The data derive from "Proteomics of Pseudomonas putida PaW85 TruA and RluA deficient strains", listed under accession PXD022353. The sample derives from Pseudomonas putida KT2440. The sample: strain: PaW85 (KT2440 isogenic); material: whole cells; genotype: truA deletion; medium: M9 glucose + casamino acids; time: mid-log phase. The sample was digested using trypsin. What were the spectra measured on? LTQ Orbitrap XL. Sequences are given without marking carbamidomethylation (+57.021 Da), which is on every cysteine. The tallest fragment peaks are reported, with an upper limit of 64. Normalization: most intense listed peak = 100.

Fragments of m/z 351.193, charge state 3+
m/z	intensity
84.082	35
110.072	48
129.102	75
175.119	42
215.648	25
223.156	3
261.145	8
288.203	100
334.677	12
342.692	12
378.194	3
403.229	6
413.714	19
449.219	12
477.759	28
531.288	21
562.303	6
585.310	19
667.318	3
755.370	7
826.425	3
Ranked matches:
1) PKASHQDLR, 99%
Mods: none
Formula: C44H74N16O14
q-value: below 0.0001
From protein: Oxaloacetate decarboxylase (PP_1389, Q88N27)
Position in protein: 2-10
Observed mass: 1050.557 Da
Identified fragments:
84.082	35	immonium K-NH3
110.072	48	immonium H
129.102	75	?
175.119	42	y1
215.648	25	?
223.156	3	?
261.145	8	b5²⁺
288.203	100	y2
334.677	12	y5²⁺
342.692	12	?
378.194	3	y6²⁺
403.229	6	y3
413.714	19	y7²⁺
449.219	12	?
477.759	28	y8²⁺
531.288	21	y4
562.303	6	?
585.310	19	?
667.318	3	?
755.370	7	y6
826.425	3	y7